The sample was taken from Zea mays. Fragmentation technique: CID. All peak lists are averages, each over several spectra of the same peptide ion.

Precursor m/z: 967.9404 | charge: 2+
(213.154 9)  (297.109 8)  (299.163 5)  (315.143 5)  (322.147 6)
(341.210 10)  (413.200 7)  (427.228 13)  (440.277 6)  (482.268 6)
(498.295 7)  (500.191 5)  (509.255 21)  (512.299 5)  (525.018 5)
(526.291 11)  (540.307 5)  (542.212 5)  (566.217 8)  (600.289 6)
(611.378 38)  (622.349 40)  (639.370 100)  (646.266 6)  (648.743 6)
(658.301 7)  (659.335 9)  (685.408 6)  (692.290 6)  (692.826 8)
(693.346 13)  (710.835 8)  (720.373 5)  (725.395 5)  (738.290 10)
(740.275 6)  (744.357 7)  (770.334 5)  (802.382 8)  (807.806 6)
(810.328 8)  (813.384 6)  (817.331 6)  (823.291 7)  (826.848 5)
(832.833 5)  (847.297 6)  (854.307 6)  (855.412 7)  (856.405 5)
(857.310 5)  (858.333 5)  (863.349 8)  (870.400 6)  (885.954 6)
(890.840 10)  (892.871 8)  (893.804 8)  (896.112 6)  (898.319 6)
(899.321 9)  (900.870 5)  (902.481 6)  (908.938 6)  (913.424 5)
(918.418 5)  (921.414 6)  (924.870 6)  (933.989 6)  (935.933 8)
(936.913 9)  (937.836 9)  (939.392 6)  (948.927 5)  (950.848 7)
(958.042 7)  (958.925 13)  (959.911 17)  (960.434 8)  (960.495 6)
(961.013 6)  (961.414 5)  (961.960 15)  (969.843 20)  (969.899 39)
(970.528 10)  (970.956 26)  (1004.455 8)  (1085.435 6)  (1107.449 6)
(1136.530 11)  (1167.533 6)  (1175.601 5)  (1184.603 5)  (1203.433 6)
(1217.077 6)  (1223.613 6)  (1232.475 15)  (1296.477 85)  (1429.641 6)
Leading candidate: LVAQNIPWDC(+57.02)TADEM(+15.99)R
Certainty: 0.90
Modifications: carbamidomethylation on C10 and oxidation on M15
Molecular formula: C81H127N23O28S2
Share of listed intensity explained: 40%
Cleavages seen: 7 of 15
Fragment matches:
322.147  y2
566.217  y4
738.290  y6
898.319  y7
1296.477  y10
648.743  y10(2+)
213.154  b2
526.291  b5
639.370  b6
1232.475  y10-CH4SO
817.331  y13-H2O(2+)
509.255  b5-NH3
622.349  b6-NH3
498.295  a5
611.378  a6
935.933  parent-CH4SO(2+)
958.925  parent-H2O(2+)
299.163  internal-VAQ
413.200  internal-VAQN
427.228  internal-AQNI